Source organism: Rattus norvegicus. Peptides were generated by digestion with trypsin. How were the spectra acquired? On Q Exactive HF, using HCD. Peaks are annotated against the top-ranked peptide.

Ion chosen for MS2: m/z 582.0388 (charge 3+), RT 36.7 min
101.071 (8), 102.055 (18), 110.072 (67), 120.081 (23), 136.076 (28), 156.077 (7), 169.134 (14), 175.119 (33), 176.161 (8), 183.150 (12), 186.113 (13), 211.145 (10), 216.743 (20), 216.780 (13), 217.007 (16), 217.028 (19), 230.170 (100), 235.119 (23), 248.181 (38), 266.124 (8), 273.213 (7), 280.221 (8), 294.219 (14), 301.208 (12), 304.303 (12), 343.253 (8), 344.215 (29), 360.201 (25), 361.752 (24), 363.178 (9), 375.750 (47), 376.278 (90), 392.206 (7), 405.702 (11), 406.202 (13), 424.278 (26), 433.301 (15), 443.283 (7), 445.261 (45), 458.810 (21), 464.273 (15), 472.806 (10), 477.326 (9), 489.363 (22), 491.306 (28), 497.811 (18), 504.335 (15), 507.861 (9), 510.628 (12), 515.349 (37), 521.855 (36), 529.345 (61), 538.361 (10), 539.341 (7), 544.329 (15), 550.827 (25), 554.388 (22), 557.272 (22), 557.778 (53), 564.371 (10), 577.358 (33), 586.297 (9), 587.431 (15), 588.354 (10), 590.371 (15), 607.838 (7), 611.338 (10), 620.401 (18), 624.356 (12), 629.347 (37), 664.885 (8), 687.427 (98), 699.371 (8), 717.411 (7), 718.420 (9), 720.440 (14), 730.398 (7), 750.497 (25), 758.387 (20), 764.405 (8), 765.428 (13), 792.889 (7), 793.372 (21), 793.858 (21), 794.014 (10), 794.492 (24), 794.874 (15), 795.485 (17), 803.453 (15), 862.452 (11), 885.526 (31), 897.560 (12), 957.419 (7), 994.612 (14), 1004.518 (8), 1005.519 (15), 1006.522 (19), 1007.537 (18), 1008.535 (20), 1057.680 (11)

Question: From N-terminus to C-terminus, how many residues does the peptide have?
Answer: The peptide is 9 residues long.

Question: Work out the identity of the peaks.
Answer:
136.08: immonium Y
230.17: whole tag
294.22: b1++
344.22: y4++
375.75: b2++
376.28: y1
424.28: b3++
472.81: b4++
491.31: y2
497.81: y7++
529.35: b5++
587.43: b1
590.37: y3
687.43: y4
750.50: b2
897.56: y6
994.61: y7
1057.68: b5

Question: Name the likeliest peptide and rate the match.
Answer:
1. [TMT6plex]-K[TMT6plex]YPPLPVDK[TMT6plex] - firm

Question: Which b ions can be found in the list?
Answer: b1, b2, b3, b4 and b5.

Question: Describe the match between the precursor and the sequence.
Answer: The m/z should be 582.0374 in theory, so the error is +2.4 ppm.

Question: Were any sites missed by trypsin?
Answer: The sequence shows 1: after K1.

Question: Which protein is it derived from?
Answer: Receptor-type tyrosine-protein phosphatase alpha (Ptpra, Q03348), residues 211 to 219.